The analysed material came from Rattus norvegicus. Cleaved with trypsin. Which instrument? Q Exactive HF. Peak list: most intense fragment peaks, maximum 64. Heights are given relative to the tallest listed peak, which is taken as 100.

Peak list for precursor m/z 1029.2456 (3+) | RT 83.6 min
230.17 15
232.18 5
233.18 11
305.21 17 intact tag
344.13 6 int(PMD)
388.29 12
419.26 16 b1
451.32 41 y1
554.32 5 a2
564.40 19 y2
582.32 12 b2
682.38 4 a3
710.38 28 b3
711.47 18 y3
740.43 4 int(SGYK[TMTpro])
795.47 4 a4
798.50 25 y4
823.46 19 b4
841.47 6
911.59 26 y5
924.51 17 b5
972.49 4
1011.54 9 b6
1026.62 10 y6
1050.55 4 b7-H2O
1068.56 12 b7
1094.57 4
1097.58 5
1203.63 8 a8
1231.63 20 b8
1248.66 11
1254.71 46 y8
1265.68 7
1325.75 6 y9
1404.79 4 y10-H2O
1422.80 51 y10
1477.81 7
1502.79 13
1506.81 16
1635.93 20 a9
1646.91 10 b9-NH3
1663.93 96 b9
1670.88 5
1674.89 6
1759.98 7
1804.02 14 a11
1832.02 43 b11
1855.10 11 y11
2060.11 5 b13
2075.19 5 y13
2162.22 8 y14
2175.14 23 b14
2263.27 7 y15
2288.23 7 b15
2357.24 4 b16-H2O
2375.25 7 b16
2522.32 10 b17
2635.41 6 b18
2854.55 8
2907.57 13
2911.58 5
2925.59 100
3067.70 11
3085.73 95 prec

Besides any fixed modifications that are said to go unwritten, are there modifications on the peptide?
Yes. What should be reported: a TMTpro tag on the N-terminus, a TMTpro tag on K9 and a TMTpro tag on K19.

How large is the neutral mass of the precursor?
3084.715 Da, calculated as (m/z − 1.00728) × 3.

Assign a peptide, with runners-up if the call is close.
[TMTpro]-NYQLTSGYK[TMTpro]PAPMDLSFIK[TMTpro] (0.99)